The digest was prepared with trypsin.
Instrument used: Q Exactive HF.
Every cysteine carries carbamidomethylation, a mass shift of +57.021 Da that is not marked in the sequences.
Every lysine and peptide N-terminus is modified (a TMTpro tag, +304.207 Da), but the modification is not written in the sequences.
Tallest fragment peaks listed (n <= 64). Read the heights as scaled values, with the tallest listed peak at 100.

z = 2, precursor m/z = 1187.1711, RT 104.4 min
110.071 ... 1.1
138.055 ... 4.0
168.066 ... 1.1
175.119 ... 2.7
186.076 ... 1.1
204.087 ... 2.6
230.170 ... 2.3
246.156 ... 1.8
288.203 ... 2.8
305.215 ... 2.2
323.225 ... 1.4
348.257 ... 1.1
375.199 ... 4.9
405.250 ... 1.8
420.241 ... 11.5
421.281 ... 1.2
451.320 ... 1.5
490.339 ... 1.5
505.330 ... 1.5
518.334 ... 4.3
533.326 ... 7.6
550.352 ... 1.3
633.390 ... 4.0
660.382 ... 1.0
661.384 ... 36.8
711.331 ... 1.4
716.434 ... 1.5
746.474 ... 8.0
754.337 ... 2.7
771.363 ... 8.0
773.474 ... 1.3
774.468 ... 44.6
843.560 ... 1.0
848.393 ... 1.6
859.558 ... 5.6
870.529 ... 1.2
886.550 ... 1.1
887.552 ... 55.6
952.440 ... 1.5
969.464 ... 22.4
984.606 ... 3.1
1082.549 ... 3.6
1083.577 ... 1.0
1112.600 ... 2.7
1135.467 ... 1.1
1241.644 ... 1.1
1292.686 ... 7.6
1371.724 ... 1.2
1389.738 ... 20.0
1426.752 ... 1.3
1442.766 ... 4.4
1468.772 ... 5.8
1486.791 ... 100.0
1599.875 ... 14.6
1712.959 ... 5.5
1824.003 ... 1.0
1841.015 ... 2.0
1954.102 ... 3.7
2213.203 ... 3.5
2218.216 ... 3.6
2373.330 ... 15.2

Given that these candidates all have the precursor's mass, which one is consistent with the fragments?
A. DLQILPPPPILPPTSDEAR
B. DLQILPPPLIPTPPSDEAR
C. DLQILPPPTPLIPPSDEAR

Chosen: B (DLQILPPPLIPTPPSDEAR). Matching b and y ions: 16 for A, 19 for B and 17 for C.

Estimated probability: 0.99
Interpreted peaks:
ion	m/z
y(1) +R	175.119
y(2) +A	246.156
y(3) +E	375.199
y(7)	771.363
y(9) +PT	969.464
y(10) +I	1082.549
y(12) +PL	1292.686
y(13) +P	1389.738
y(14) +P	1486.791
y(15) +L	1599.875
y(16) +I	1712.959
y(17) +Q	1841.015
y(18) +L	1954.102
b(1) +D	420.241
b(2) +L	533.326
b(3) +Q	661.384
b(4) +I	774.468
b(5) +L	887.552
b(6) +P	984.606
y(7)-NH3	754.337
y(9)-NH3	952.440
y(13)-H2O	1371.724
y(14)-H2O	1468.772
y(17)-NH3	1824.003
b(5)-NH3	870.529
a(2)	505.330
a(3)	633.390
a(4)	746.474
a(5)	859.558
precursor	2373.330
int LPPP	405.250
int ILPP	421.281
int PPPLI	518.334
tag ion	305.215